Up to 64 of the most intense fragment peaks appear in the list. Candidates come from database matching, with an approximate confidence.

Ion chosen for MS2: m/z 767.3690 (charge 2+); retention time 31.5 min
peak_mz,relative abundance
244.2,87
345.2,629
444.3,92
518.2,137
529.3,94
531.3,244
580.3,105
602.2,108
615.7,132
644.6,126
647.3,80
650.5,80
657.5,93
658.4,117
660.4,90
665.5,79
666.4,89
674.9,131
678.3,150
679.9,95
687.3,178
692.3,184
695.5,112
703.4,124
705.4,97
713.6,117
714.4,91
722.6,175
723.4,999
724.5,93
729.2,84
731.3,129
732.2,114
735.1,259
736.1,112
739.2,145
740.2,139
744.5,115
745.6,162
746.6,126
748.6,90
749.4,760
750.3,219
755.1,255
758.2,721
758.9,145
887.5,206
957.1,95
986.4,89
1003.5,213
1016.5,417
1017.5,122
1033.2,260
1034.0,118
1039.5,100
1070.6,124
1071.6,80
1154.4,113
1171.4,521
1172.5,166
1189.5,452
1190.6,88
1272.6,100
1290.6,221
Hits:
#1 DSSDIEENLSVTPK - 99%
PTMs: none
Mass error: +1.9 ppm
Intensity explained: 38%
Cleavages seen: 7 of 13
Measured neutral mass: 1532.723 Da
Stretches of unproven order: D1-S2, S3-I5, E7-L9, P13-K14
Assignments: 244.2 y2; 345.2 y3; 444.3 y4; 518.2 b5; 531.3 y5; 647.3 b6; 666.4 y12^2; 758.2 precursor-18^2; 887.5 y8; 986.4 b9-17; 1003.5 b9; 1016.5 y9; 1017.5 y9+i; 1171.4 b11-18; 1189.5 b11; 1190.6 b11+i; 1272.6 b12-18; 1290.6 b12

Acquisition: Sample details: run type: standard; material: synthetic tryptic peptide pool. Instrument: Orbitrap Fusion ETD; fragmentation: CID. Fragment m/z values are accurate only to about 0.5. Sample: chemically synthesised peptides.